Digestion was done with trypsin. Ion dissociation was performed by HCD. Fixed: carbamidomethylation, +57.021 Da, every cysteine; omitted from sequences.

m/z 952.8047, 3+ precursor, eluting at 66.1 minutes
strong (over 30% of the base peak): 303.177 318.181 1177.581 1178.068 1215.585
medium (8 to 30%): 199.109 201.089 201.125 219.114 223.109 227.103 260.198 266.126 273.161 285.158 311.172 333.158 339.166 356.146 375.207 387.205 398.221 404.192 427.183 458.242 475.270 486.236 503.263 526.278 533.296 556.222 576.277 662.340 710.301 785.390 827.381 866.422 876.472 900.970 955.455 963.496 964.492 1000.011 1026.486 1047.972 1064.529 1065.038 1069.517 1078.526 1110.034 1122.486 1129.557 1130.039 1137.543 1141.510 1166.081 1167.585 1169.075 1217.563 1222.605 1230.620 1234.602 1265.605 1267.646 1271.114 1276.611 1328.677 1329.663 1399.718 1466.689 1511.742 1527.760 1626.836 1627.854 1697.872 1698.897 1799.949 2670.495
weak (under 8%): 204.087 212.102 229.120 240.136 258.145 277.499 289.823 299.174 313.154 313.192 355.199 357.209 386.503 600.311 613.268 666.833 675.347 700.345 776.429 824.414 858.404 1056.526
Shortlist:
#1 VAFANPEEAETAVQALHDSTIEGTDLK: confident, 99%
PTMs: none | Chemical formula: C123H194N32O46 | Monoisotopic mass: 2855.3825 Da | Error: +3.4 ppm | Intensity explained: 43% | Cleavages seen: 19 of 26 | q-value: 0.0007 | Measured neutral mass: 2855.392 Da | Termini: one end was not made by the enzyme | Stretches of unproven order: V1-F3, E10-T11, T20-I21, G23-D25, L26-K27
Fragment matches: 258.15 (y5-18^2); 260.20 (y2); 299.17 (int AVQ); 318.18 (b3); 333.16 (int FAN); 356.15 (int PEE); 357.21 (y3-18); 404.19 (int AFAN); 427.18 (int PEEA); 475.27 (a5); 486.24 (b5-17); 503.26 (b5); 533.30 (y5); 600.31 (b6); 662.34 (y6); 700.35 (y13^2); 858.40 (b8); 876.47 (y8); 963.50 (y9); 964.49 (y18^2); 1000.01 (y19^2); 1064.53 (y20^2); 1065.04 (y20^2+i); 1078.53 (y10); 1141.51 (b11-18); 1169.08 (y22-17^2); 1177.58 (y22^2); 1215.59 (y11); 1234.60 (y23^2); 1328.68 (y12); 1399.72 (y13); 1527.76 (y14); 1626.84 (y15); 1697.87 (y16)